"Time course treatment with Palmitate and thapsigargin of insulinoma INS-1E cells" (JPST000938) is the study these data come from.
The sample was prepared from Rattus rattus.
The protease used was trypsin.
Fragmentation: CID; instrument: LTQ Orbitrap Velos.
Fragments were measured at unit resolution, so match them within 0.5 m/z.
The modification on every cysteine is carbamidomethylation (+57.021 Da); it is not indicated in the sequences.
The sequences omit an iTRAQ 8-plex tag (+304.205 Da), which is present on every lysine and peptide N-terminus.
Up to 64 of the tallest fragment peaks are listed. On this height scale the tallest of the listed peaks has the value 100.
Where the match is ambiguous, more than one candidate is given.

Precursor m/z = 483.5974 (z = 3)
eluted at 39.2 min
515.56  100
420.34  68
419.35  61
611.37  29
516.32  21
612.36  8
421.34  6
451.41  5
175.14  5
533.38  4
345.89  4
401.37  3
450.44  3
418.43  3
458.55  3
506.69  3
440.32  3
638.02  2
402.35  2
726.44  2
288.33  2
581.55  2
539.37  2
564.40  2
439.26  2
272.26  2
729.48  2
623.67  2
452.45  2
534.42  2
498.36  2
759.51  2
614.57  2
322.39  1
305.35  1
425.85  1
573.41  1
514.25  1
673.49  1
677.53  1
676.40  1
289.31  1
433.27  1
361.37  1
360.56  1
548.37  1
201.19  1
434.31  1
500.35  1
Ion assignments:
175.14 y1
419.35 y3
345.89 y5^2+
515.56 y8^2+
420.34 b1
533.38 b2
638.02 b8^2+
421.34 b1 M+1
Shortlist:
1. DLPERDPFR (confidence 99%)
Modified residues: only the fixed ones | Molecular formula: C57[13C]7H101N18[15N]O19 | Precursor error: -1.6 ppm | Share of listed intensity explained: 67% | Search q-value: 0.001 | Source protein: U3 small nucleolar ribonucleoprotein protein IMP3 (Imp3, B2RZ12) | Position in protein: 64-72 | Precursor neutral mass: 1447.770 Da | Residues the ladder does not order: P3-E4, R5-D6, P7-F8